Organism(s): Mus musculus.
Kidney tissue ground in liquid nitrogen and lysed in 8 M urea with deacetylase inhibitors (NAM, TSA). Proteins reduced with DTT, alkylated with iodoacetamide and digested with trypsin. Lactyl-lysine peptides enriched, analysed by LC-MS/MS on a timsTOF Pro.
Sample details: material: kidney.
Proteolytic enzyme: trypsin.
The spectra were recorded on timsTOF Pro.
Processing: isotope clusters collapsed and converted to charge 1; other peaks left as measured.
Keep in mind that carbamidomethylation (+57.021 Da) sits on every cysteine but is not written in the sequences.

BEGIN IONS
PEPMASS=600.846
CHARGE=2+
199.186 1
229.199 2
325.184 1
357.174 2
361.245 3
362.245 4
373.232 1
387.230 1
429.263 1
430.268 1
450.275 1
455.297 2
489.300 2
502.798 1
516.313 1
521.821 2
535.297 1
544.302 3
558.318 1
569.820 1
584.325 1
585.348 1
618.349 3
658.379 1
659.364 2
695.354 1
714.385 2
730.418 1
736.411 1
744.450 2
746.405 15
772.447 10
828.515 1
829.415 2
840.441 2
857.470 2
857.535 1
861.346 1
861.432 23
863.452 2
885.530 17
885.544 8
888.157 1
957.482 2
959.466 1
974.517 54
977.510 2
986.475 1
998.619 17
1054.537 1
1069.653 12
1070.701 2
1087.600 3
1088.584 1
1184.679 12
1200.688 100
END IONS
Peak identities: internal LDQ = 357.174, y2 = 361.245, y3 = 489.300, y8-H2O 2+ = 535.297, y8 2+ = 544.302, y4 = 618.349, b6-NH3 = 695.354, y5 = 746.405, b7 = 840.441, y6 = 861.432, y7-NH3 = 957.482, y7 = 974.517, y8 = 1087.600, prec = 1200.688
Rank 1: LLLDQEQK(hib)K
P(correct): 0.75
Could also be: LLLDQEQKK(hib) (confidence 0.15)
Localization is not certain.
Source protein: DnaJ homolog subfamily C member 8 (Dnajc8, Q6NZB0)